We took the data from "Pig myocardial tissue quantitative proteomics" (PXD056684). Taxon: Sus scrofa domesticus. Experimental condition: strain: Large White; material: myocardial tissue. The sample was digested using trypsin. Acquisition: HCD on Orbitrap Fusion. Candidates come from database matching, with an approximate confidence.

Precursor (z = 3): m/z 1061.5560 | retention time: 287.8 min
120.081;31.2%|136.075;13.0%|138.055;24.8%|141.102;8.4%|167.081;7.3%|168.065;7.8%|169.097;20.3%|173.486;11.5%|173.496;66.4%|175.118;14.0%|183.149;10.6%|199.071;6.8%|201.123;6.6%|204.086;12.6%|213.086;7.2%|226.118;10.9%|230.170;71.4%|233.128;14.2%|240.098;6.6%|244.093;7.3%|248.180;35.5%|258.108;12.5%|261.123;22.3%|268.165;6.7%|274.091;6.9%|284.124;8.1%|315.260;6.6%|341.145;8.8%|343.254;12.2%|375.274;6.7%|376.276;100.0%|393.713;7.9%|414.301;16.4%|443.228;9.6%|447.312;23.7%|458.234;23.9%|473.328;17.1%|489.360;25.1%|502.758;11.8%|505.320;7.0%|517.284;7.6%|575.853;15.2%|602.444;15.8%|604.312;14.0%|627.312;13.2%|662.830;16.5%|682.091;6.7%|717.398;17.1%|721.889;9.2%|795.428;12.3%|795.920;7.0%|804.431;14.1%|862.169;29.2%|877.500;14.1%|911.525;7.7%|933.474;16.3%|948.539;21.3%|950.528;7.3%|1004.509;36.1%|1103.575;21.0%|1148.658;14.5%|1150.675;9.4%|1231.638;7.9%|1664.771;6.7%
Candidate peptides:
1. (+229.16)-ASESISEAVQETEAPYISIAC(+57.02)DLIK(+229.16) (almost certain, 99%)
Formula: C133[13C]8H230N30[15N]2O48S | Calculated mass: 3181.6470 Da | Precursor error: -0.3 ppm | Matched intensity: 38% | Cleavages seen: 14 of 24 | Protein match: Reticulon (RTN4, A0A8D1UIZ3) | Location: 687-711 | Order not fixed by the main ion series: A1-E3, E11-I17, S18-I19, C21-D22
Marked peaks: y1 376.28 | y2 489.36 | y3 602.44 | y5 877.50 | y6 948.54 | y8 1148.66 | b3 517.28 | b4 604.31 | b5 717.40 | b6 804.43 | b7 933.47 | b8 1004.51 | b9 1103.58 | b10 1231.64 | Imm-Y 136.08 | intact tag 230.17